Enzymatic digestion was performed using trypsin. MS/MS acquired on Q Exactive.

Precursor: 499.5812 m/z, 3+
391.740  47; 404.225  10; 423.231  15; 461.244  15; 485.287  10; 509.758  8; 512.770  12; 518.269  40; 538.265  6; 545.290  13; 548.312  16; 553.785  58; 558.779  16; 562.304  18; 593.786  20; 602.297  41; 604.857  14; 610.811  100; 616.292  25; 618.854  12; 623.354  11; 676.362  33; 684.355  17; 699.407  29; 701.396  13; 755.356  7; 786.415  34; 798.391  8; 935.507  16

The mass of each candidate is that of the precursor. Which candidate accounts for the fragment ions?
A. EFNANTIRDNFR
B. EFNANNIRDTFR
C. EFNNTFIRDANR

B
Looking at matched b and y ions, we get 5 for A, 8 for B and 3 for C.

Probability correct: 0.99
Identified fragments:
423.231: y3+
538.265: y4+
404.225: y6++
461.244: y7++
518.269: y8++
553.785: y9++
610.811: y10++
684.355: y11++
676.362: y5-H2O+
509.758: y8-NH3++
602.297: y10-NH3++